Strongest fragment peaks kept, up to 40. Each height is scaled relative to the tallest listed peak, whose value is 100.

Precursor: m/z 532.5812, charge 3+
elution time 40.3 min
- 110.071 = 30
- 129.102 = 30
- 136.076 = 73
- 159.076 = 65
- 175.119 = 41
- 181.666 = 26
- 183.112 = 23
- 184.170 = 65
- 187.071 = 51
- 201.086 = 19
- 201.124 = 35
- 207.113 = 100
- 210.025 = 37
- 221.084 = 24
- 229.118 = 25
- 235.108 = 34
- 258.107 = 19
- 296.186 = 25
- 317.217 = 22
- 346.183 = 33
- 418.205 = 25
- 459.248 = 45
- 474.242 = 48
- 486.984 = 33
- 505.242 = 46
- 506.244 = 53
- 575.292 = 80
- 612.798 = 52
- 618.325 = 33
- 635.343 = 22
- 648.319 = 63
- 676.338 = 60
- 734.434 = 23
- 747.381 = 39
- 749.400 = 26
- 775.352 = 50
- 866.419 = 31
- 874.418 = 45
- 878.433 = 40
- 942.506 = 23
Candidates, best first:
#1 AYEVEAGEATTQNGR	0.99
Precursor mass error: -0.3 ppm
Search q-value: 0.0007
Source protein: Thioredoxin (trxB1, L7N664)
Protein positions: 105-119
Taxon: Mycobacterium tuberculosis
Neutral mass: 1594.722 Da
Ions assigned:
- 110.071 = 30 "unknown"
- 129.102 = 30 "unknown"
- 136.076 = 73 "imm. Y"
- 159.076 = 65 "unknown"
- 175.119 = 41 "y1"
- 181.666 = 26 "unknown"
- 183.112 = 23 "unknown"
- 184.170 = 65 "unknown"
- 187.071 = 51 "unknown"
- 201.086 = 19 "unknown"
- 201.124 = 35 "unknown"
- 207.113 = 100 "a2"
- 210.025 = 37 "unknown"
- 221.084 = 24 "unknown"
- 229.118 = 25 "unknown"
- 235.108 = 34 "b2"
- 258.107 = 19 "internal EAG"
- 296.186 = 25 "unknown"
- 317.217 = 22 "unknown"
- 346.183 = 33 "y3"
- 418.205 = 25 "unknown"
- 459.248 = 45 "unknown"
- 474.242 = 48 "y4"
- 486.984 = 33 "unknown"
- 505.242 = 46 "unknown"
- 506.244 = 53 "unknown"
- 575.292 = 80 "y5"
- 612.798 = 52 "unknown"
- 618.325 = 33 "unknown"
- 635.343 = 22 "unknown"
- 648.319 = 63 "unknown"
- 676.338 = 60 "y6"
- 734.434 = 23 "unknown"
- 747.381 = 39 "y7"
- 749.400 = 26 "unknown"
- 775.352 = 50 "unknown"
- 866.419 = 31 "unknown"
- 874.418 = 45 "unknown"
- 878.433 = 40 "unknown"
- 942.506 = 23 "unknown"

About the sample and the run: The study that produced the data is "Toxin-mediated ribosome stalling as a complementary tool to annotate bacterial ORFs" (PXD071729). The material is from Mycobacterium tuberculosis H37Rv. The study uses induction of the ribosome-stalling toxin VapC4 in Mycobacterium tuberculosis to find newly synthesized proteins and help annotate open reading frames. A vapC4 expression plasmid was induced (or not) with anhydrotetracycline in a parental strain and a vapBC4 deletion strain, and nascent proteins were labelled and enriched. Digestion: trypsin. Data were collected on Orbitrap Eclipse.